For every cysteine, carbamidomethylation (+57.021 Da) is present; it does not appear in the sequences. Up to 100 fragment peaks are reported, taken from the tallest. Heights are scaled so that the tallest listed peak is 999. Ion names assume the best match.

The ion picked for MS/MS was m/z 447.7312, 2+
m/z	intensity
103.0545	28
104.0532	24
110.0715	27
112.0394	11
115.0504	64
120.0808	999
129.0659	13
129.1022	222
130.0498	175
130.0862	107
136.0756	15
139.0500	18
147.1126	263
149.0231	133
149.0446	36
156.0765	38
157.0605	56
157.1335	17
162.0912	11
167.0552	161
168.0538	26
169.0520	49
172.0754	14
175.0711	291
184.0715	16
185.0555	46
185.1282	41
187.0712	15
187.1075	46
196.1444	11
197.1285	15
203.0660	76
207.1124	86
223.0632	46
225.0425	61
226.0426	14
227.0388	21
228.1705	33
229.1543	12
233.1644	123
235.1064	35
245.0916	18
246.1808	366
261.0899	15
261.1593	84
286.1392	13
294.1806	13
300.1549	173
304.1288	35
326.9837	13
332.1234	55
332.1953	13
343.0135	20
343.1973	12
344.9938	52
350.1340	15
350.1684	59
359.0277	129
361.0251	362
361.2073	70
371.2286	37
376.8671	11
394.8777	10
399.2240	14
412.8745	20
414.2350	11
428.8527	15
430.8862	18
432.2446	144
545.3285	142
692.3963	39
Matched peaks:
147.1126	y1
246.1808	y2
361.2073	y3
432.2446	y4
545.3285	y5
692.3963	y6
203.0660	b2
350.1340	b3
129.1022	y1-H2O
130.0862	y1-NH3
228.1705	y2-H2O
229.1543	y2-NH3
343.1973	y3-H2O
414.2350	y4-H2O
185.0555	b2-H2O
332.1234	b3-H2O
175.0711	a2
157.1335	internal LA-CO
185.1282	internal LA
187.0712	internal AD
207.1124	internal SF-CO
233.1644	internal FL-CO
235.1064	internal SF
261.1593	internal FL
286.1392	internal ADV
300.1549	internal LAD
332.1953	internal FLA
399.2240	internal LADV
120.0808	imm F
Sequence: DSFLADVK, probability 99%
Elemental formula: C40H63N9O14
Theoretical neutral mass: 893.4494 Da
Explained intensity: 64%
Cleavages seen: 6 of 7
Protein: Corticosteroid-binding globulin (Serpina6, P31211)
Protein positions: 133-140
Protein's organism: Rattus norvegicus
Measured neutral mass: 893.448 Da
Order not shown by the fragments: D1-S2

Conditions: The origin of the sample is Rattus norvegicus. Scent marks, urine or clitoral gland extracts diluted in 25 mM ammonium bicarbonate, in-solution trypsin digestion; nanoLC C18 (50 cm) 3-40% acetonitrile gradient, Q Exactive or Q Exactive HF, DDA top-10 HCD, label-free quantification. Sample details: method: nanoLC-MS/MS, data-dependent acquisition, label-free. The protease here was trypsin.